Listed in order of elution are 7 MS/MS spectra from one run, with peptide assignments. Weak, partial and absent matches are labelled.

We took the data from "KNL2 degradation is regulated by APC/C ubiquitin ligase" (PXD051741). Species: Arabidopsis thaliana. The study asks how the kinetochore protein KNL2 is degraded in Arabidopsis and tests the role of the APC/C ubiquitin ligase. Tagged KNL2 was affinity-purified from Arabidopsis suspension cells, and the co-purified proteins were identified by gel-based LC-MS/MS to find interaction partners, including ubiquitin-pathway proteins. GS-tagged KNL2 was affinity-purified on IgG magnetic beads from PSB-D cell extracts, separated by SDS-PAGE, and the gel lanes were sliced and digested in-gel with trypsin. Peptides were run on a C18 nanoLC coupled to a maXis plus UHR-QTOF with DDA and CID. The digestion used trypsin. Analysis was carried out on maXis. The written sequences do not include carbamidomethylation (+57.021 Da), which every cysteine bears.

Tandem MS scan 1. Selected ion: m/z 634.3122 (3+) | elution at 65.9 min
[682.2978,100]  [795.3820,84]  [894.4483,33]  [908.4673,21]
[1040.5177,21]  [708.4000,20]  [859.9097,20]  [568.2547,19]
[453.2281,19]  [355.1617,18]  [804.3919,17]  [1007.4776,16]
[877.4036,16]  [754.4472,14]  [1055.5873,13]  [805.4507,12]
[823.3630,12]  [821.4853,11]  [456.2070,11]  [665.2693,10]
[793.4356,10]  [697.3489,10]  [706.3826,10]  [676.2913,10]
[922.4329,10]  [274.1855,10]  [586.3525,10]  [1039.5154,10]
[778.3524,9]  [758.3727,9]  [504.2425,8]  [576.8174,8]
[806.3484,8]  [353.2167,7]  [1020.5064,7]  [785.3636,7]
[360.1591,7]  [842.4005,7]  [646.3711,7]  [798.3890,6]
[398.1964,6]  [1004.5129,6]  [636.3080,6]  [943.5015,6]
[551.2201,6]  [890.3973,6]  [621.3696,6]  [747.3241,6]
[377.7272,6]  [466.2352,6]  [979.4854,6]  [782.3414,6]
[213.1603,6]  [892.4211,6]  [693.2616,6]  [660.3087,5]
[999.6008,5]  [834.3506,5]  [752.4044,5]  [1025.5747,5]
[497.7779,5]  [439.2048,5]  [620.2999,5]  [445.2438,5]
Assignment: LAPQETGYFVLNDMFR
Confidence in the match: fairly high
Other candidates: none in contention
Modified residues: none
Molecular formula: C87H129N21O25S
Matched peaks:
[682.2978,100](y5)  [795.3820,84](y6)  [894.4483,33](y7)  [908.4673,21](unknown)
[1040.5177,21](unknown)  [708.4000,20](unknown)  [859.9097,20](unknown)  [568.2547,19](y4)
[453.2281,19](y3)  [355.1617,18](int PQE)  [804.3919,17](unknown)  [1007.4776,16](b9)
[877.4036,16](unknown)  [754.4472,14](unknown)  [1055.5873,13](unknown)  [805.4507,12](unknown)
[823.3630,12](unknown)  [821.4853,11](unknown)  [456.2070,11](int PQET)  [665.2693,10](y5-NH3)
[793.4356,10](unknown)  [697.3489,10](b7)  [706.3826,10](unknown)  [676.2913,10](int PQETGY)
[922.4329,10](unknown)  [274.1855,10](unknown)  [586.3525,10](unknown)  [1039.5154,10](unknown)
[778.3524,9](y6-NH3)  [758.3727,9](unknown)  [504.2425,8](unknown)  [576.8174,8](unknown)
[806.3484,8](unknown)  [353.2167,7](unknown)  [1020.5064,7](unknown)  [785.3636,7](unknown)
[360.1591,7](unknown)  [842.4005,7](b8-H2O)  [646.3711,7](unknown)  [798.3890,6](unknown)
[398.1964,6](y6++)  [1004.5129,6](unknown)  [636.3080,6](unknown)  [943.5015,6](unknown)
[551.2201,6](unknown)  [890.3973,6](unknown)  [621.3696,6](unknown)  [747.3241,6](unknown)
[377.7272,6](unknown)  [466.2352,6](unknown)  [979.4854,6](a9)  [782.3414,6](unknown)
[213.1603,6](int VL)  [892.4211,6](unknown)  [693.2616,6](unknown)  [660.3087,5](unknown)
[999.6008,5](unknown)  [834.3506,5](unknown)  [752.4044,5](unknown)  [1025.5747,5](unknown)
[497.7779,5](unknown)  [439.2048,5](unknown)  [620.2999,5](unknown)  [445.2438,5](unknown)

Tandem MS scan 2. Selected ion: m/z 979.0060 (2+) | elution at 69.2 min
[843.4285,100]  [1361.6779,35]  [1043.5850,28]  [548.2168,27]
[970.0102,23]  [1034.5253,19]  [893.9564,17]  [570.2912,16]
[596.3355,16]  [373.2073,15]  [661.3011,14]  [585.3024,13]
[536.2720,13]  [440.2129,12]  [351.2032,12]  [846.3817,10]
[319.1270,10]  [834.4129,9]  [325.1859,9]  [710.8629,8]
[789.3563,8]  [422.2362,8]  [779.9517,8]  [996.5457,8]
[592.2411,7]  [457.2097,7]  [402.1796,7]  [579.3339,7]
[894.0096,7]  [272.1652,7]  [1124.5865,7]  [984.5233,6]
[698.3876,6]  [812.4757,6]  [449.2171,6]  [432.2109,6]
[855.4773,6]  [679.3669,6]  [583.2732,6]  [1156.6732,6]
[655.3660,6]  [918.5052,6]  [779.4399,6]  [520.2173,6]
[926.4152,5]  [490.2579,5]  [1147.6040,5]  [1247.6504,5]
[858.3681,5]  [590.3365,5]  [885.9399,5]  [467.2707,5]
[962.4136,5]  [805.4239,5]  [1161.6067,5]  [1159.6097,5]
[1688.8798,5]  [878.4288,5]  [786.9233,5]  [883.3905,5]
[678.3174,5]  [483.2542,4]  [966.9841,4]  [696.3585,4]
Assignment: GLTPNIDSYNALLYAFGK
Confidence in the match: high
Other candidates: none in contention
Modified residues: none
Molecular formula: C91H137N21O27
Matched peaks:
[843.4285,100](y15++)  [1361.6779,35](y12)  [1043.5850,28](unknown)  [548.2168,27](unknown)
[970.0102,23](parent-H2O++)  [1034.5253,19](unknown)  [893.9564,17](y16++)  [570.2912,16](unknown)
[596.3355,16](b6)  [373.2073,15](unknown)  [661.3011,14](unknown)  [585.3024,13](y5)
[536.2720,13](unknown)  [440.2129,12](int PNID)  [351.2032,12](y3)  [846.3817,10](unknown)
[319.1270,10](unknown)  [834.4129,9](y15-H2O++)  [325.1859,9](int PNI)  [710.8629,8](unknown)
[789.3563,8](unknown)  [422.2362,8](y4)  [779.9517,8](unknown)  [996.5457,8](y9)
[592.2411,7](unknown)  [457.2097,7](unknown)  [402.1796,7](unknown)  [579.3339,7](unknown)
[894.0096,7](unknown)  [272.1652,7](b3)  [1124.5865,7](unknown)  [984.5233,6](unknown)
[698.3876,6](y6)  [812.4757,6](unknown)  [449.2171,6](unknown)  [432.2109,6](unknown)
[855.4773,6](unknown)  [679.3669,6](unknown)  [583.2732,6](unknown)  [1156.6732,6](unknown)
[655.3660,6](unknown)  [918.5052,6](unknown)  [779.4399,6](unknown)  [520.2173,6](unknown)
[926.4152,5](unknown)  [490.2579,5](y9-NH3++)  [1147.6040,5](unknown)  [1247.6504,5](unknown)
[858.3681,5](unknown)  [590.3365,5](unknown)  [885.9399,5](unknown)  [467.2707,5](unknown)
[962.4136,5](unknown)  [805.4239,5](unknown)  [1161.6067,5](unknown)  [1159.6097,5](y10)
[1688.8798,5](unknown)  [878.4288,5](unknown)  [786.9233,5](unknown)  [883.3905,5](unknown)
[678.3174,5](unknown)  [483.2542,4](b5)  [966.9841,4](unknown)  [696.3585,4](unknown)

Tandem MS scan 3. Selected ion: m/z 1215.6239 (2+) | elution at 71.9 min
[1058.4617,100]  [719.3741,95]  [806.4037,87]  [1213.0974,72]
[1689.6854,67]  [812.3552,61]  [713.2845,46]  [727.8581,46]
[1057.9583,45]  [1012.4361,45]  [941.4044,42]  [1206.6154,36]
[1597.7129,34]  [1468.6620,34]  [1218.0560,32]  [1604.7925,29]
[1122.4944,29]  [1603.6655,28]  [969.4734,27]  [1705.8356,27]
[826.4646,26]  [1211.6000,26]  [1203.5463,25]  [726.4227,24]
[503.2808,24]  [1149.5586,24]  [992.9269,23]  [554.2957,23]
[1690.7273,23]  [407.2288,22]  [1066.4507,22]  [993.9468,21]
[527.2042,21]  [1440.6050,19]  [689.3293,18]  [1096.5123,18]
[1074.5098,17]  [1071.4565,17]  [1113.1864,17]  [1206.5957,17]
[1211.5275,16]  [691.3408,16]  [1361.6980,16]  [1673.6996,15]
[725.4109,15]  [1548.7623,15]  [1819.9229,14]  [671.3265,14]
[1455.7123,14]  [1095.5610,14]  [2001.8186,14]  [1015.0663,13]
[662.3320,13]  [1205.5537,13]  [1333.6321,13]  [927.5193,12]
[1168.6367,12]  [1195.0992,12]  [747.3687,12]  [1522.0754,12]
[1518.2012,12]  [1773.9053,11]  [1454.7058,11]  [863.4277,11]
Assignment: LQDLAALTGGEVITDELGMNLEK
Confidence in the match: medium
Other candidates: none in contention
Matched peaks:
[1058.4617,100](unknown)  [719.3741,95](unknown)  [806.4037,87](unknown)  [1213.0974,72](unknown)
[1689.6854,67](unknown)  [812.3552,61](unknown)  [713.2845,46](unknown)  [727.8581,46](unknown)
[1057.9583,45](unknown)  [1012.4361,45](unknown)  [941.4044,42](unknown)  [1206.6154,36](parent-H2O++)
[1597.7129,34](unknown)  [1468.6620,34](unknown)  [1218.0560,32](unknown)  [1604.7925,29](y15)
[1122.4944,29](unknown)  [1603.6655,28](unknown)  [969.4734,27](unknown)  [1705.8356,27](y16)
[826.4646,26](b8)  [1211.6000,26](unknown)  [1203.5463,25](unknown)  [726.4227,24](unknown)
[503.2808,24](y4)  [1149.5586,24](y10)  [992.9269,23](unknown)  [554.2957,23](unknown)
[1690.7273,23](unknown)  [407.2288,22](unknown)  [1066.4507,22](unknown)  [993.9468,21](unknown)
[527.2042,21](unknown)  [1440.6050,19](unknown)  [689.3293,18](unknown)  [1096.5123,18](unknown)
[1074.5098,17](unknown)  [1071.4565,17](unknown)  [1113.1864,17](unknown)  [1206.5957,17](unknown)
[1211.5275,16](unknown)  [691.3408,16](y6)  [1361.6980,16](y12)  [1673.6996,15](unknown)
[725.4109,15](b7)  [1548.7623,15](unknown)  [1819.9229,14](unknown)  [671.3265,14](unknown)
[1455.7123,14](unknown)  [1095.5610,14](unknown)  [2001.8186,14](unknown)  [1015.0663,13](unknown)
[662.3320,13](unknown)  [1205.5537,13](unknown)  [1333.6321,13](unknown)  [927.5193,12](unknown)
[1168.6367,12](b12)  [1195.0992,12](unknown)  [747.3687,12](unknown)  [1522.0754,12](unknown)
[1518.2012,12](unknown)  [1773.9053,11](unknown)  [1454.7058,11](unknown)  [863.4277,11](unknown)

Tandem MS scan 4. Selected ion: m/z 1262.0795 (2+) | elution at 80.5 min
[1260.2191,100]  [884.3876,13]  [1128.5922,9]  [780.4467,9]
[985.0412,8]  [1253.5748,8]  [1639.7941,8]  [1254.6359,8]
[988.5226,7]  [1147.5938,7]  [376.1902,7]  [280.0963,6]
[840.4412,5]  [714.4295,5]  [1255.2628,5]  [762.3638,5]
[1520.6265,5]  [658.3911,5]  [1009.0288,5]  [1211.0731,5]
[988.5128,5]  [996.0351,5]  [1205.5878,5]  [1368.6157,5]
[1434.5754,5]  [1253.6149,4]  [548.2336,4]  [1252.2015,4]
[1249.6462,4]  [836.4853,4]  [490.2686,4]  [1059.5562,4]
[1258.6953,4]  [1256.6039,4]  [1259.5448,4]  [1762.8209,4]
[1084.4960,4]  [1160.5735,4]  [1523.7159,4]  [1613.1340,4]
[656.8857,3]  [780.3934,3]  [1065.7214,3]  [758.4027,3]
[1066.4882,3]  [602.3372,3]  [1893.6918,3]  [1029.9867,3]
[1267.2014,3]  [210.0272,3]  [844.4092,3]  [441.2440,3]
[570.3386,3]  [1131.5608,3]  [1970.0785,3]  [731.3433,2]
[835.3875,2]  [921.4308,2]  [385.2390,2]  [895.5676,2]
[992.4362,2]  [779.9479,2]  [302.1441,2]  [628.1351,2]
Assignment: FVEGDTITGGDLYATVFENTLM(ox)N
Confidence in the match: fairly high
Other candidates: none in contention
Modified residues: oxidation on M22
Molecular formula: C111H167N25O40S
Taxon: Arabidopsis thaliana
Matched peaks:
[1260.2191,100](unknown)  [884.3876,13](y7)  [1128.5922,9](unknown)  [780.4467,9](unknown)
[985.0412,8](unknown)  [1253.5748,8](parent-NH3++)  [1639.7941,8](b16)  [1254.6359,8](unknown)
[988.5226,7](unknown)  [1147.5938,7](unknown)  [376.1902,7](b3)  [280.0963,6](y2)
[840.4412,5](unknown)  [714.4295,5](unknown)  [1255.2628,5](unknown)  [762.3638,5](b7)
[1520.6265,5](unknown)  [658.3911,5](unknown)  [1009.0288,5](unknown)  [1211.0731,5](unknown)
[988.5128,5](unknown)  [996.0351,5](unknown)  [1205.5878,5](b12)  [1368.6157,5](b13)
[1434.5754,5](unknown)  [1253.6149,4](unknown)  [548.2336,4](b5)  [1252.2015,4](unknown)
[1249.6462,4](unknown)  [836.4853,4](unknown)  [490.2686,4](unknown)  [1059.5562,4](unknown)
[1258.6953,4](unknown)  [1256.6039,4](unknown)  [1259.5448,4](unknown)  [1762.8209,4](unknown)
[1084.4960,4](y9)  [1160.5735,4](unknown)  [1523.7159,4](unknown)  [1613.1340,4](unknown)
[656.8857,3](unknown)  [780.3934,3](unknown)  [1065.7214,3](unknown)  [758.4027,3](unknown)
[1066.4882,3](y9-H2O)  [602.3372,3](unknown)  [1893.6918,3](unknown)  [1029.9867,3](unknown)
[1267.2014,3](unknown)  [210.0272,3](unknown)  [844.4092,3](unknown)  [441.2440,3](unknown)
[570.3386,3](unknown)  [1131.5608,3](unknown)  [1970.0785,3](unknown)  [731.3433,2](unknown)
[835.3875,2](unknown)  [921.4308,2](unknown)  [385.2390,2](unknown)  [895.5676,2](unknown)
[992.4362,2](unknown)  [779.9479,2](unknown)  [302.1441,2](unknown)  [628.1351,2](unknown)

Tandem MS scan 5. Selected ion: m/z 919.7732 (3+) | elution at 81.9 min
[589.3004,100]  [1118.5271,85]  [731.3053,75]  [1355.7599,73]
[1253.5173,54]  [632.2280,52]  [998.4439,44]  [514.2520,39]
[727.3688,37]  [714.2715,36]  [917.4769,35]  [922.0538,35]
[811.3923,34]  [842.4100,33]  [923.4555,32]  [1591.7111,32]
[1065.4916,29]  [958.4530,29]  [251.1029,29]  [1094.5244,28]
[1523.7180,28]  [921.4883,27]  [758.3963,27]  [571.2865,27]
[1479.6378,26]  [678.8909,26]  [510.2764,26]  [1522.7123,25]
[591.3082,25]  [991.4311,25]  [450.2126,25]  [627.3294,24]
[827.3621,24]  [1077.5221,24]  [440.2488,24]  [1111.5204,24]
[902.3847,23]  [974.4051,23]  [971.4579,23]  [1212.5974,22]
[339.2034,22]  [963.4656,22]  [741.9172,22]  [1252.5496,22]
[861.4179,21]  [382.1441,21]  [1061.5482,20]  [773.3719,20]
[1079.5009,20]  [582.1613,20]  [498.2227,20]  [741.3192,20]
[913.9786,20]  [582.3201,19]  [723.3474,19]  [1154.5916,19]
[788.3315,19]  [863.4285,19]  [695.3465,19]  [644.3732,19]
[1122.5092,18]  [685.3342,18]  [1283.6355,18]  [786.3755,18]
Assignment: FVEGDTITGGDLYATVFENTLMNHL
Confidence in the match: fairly high
Other candidates: none in contention
Modified residues: none
Molecular formula: C123H185N29O41S
Taxon: Arabidopsis thaliana
Matched peaks:
[589.3004,100](unknown)  [1118.5271,85](y9)  [731.3053,75](unknown)  [1355.7599,73](unknown)
[1253.5173,54](unknown)  [632.2280,52](unknown)  [998.4439,44](unknown)  [514.2520,39](y4)
[727.3688,37](unknown)  [714.2715,36](unknown)  [917.4769,35](unknown)  [922.0538,35](unknown)
[811.3923,34](unknown)  [842.4100,33](y7)  [923.4555,32](unknown)  [1591.7111,32](unknown)
[1065.4916,29](unknown)  [958.4530,29](unknown)  [251.1029,29](unknown)  [1094.5244,28](unknown)
[1523.7180,28](b15-H2O 13C)  [921.4883,27](unknown)  [758.3963,27](unknown)  [571.2865,27](unknown)
[1479.6378,26](unknown)  [678.8909,26](unknown)  [510.2764,26](unknown)  [1522.7123,25](b15-H2O)
[591.3082,25](unknown)  [991.4311,25](unknown)  [450.2126,25](unknown)  [627.3294,24](y5)
[827.3621,24](unknown)  [1077.5221,24](unknown)  [440.2488,24](unknown)  [1111.5204,24](unknown)
[902.3847,23](unknown)  [974.4051,23](unknown)  [971.4579,23](y8)  [1212.5974,22](unknown)
[339.2034,22](unknown)  [963.4656,22](unknown)  [741.9172,22](unknown)  [1252.5496,22](unknown)
[861.4179,21](unknown)  [382.1441,21](unknown)  [1061.5482,20](unknown)  [773.3719,20](unknown)
[1079.5009,20](unknown)  [582.1613,20](unknown)  [498.2227,20](unknown)  [741.3192,20](unknown)
[913.9786,20](unknown)  [582.3201,19](unknown)  [723.3474,19](unknown)  [1154.5916,19](unknown)
[788.3315,19](unknown)  [863.4285,19](b8)  [695.3465,19](y12++)  [644.3732,19](unknown)
[1122.5092,18](unknown)  [685.3342,18](unknown)  [1283.6355,18](unknown)  [786.3755,18](unknown)

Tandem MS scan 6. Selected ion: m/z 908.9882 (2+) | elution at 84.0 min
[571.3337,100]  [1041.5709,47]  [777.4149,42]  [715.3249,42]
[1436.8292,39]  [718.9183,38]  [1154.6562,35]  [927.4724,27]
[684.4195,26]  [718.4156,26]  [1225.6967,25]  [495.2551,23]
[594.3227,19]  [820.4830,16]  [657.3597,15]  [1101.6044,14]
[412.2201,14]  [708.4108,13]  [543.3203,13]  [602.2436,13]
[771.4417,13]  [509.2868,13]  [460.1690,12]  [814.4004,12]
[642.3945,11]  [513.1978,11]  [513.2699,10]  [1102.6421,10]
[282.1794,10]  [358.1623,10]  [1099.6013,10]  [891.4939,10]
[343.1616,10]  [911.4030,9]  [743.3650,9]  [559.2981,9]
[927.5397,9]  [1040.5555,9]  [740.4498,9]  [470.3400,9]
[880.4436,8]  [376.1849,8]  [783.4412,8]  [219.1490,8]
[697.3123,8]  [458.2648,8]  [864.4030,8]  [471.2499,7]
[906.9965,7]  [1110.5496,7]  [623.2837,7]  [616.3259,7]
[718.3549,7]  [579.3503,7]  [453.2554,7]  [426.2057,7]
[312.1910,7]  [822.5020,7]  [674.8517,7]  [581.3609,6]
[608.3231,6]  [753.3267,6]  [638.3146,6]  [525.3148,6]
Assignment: ADGSEAAIVLLPSNITVF
Confidence in the match: fairly high
Other candidates: none in contention
Modified residues: none
Molecular formula: C82H133N19O27
Matched peaks:
[571.3337,100](unknown)  [1041.5709,47](unknown)  [777.4149,42](y7)  [715.3249,42](b8)
[1436.8292,39](unknown)  [718.9183,38](unknown)  [1154.6562,35](unknown)  [927.4724,27](b10)
[684.4195,26](unknown)  [718.4156,26](unknown)  [1225.6967,25](unknown)  [495.2551,23](unknown)
[594.3227,19](unknown)  [820.4830,16](unknown)  [657.3597,15](unknown)  [1101.6044,14](unknown)
[412.2201,14](unknown)  [708.4108,13](unknown)  [543.3203,13](unknown)  [602.2436,13](b7)
[771.4417,13](unknown)  [509.2868,13](unknown)  [460.1690,12](b5)  [814.4004,12](b9)
[642.3945,11](unknown)  [513.1978,11](b6-H2O)  [513.2699,10](unknown)  [1102.6421,10](y10)
[282.1794,10](unknown)  [358.1623,10](unknown)  [1099.6013,10](unknown)  [891.4939,10](unknown)
[343.1616,10](unknown)  [911.4030,9](unknown)  [743.3650,9](unknown)  [559.2981,9](unknown)
[927.5397,9](unknown)  [1040.5555,9](b11)  [740.4498,9](unknown)  [470.3400,9](unknown)
[880.4436,8](unknown)  [376.1849,8](unknown)  [783.4412,8](unknown)  [219.1490,8](unknown)
[697.3123,8](b8-H2O)  [458.2648,8](unknown)  [864.4030,8](unknown)  [471.2499,7](unknown)
[906.9965,7](unknown)  [1110.5496,7](unknown)  [623.2837,7](unknown)  [616.3259,7](unknown)
[718.3549,7](unknown)  [579.3503,7](unknown)  [453.2554,7](unknown)  [426.2057,7](unknown)
[312.1910,7](unknown)  [822.5020,7](unknown)  [674.8517,7](unknown)  [581.3609,6](unknown)
[608.3231,6](unknown)  [753.3267,6](unknown)  [638.3146,6](unknown)  [525.3148,6](unknown)

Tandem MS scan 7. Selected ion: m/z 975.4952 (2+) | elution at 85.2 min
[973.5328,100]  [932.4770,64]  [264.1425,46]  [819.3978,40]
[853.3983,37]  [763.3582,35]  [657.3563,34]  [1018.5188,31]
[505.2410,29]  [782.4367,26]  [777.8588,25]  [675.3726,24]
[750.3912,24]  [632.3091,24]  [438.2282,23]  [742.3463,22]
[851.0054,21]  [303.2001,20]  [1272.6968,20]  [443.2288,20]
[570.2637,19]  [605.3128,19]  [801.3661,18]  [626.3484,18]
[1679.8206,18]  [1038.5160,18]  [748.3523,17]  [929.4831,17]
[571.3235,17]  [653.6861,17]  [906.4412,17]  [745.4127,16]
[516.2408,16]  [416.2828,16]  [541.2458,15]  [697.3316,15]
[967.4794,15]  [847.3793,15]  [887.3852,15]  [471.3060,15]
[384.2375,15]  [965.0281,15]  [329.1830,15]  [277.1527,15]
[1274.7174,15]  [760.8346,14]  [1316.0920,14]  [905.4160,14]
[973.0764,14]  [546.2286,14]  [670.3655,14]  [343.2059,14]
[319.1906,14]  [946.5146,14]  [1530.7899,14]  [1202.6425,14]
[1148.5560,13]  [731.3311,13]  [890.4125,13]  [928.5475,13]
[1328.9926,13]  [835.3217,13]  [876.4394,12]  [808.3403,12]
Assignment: (ac)-ATVFATDAILAALM(ox)CAPR
Confidence in the match: low
Other candidates: none in contention
Matched peaks:
[973.5328,100](unknown)  [932.4770,64](b9)  [264.1425,46](unknown)  [819.3978,40](b8)
[853.3983,37](unknown)  [763.3582,35](y6)  [657.3563,34](unknown)  [1018.5188,31](y9)
[505.2410,29](unknown)  [782.4367,26](unknown)  [777.8588,25](unknown)  [675.3726,24](unknown)
[750.3912,24](unknown)  [632.3091,24](unknown)  [438.2282,23](unknown)  [742.3463,22](unknown)
[851.0054,21](unknown)  [303.2001,20](unknown)  [1272.6968,20](unknown)  [443.2288,20](b4-H2O)
[570.2637,19](unknown)  [605.3128,19](unknown)  [801.3661,18](b8-H2O)  [626.3484,18](unknown)
[1679.8206,18](unknown)  [1038.5160,18](unknown)  [748.3523,17](b7)  [929.4831,17](unknown)
[571.3235,17](unknown)  [653.6861,17](unknown)  [906.4412,17](unknown)  [745.4127,16](unknown)
[516.2408,16](unknown)  [416.2828,16](unknown)  [541.2458,15](unknown)  [697.3316,15](unknown)
[967.4794,15](unknown)  [847.3793,15](unknown)  [887.3852,15](unknown)  [471.3060,15](unknown)
[384.2375,15](unknown)  [965.0281,15](unknown)  [329.1830,15](unknown)  [277.1527,15](unknown)
[1274.7174,15](unknown)  [760.8346,14](unknown)  [1316.0920,14](unknown)  [905.4160,14](unknown)
[973.0764,14](unknown)  [546.2286,14](unknown)  [670.3655,14](unknown)  [343.2059,14](y3)
[319.1906,14](unknown)  [946.5146,14](unknown)  [1530.7899,14](unknown)  [1202.6425,14](y11)
[1148.5560,13](unknown)  [731.3311,13](unknown)  [890.4125,13](unknown)  [928.5475,13](unknown)
[1328.9926,13](unknown)  [835.3217,13](unknown)  [876.4394,12](unknown)  [808.3403,12](unknown)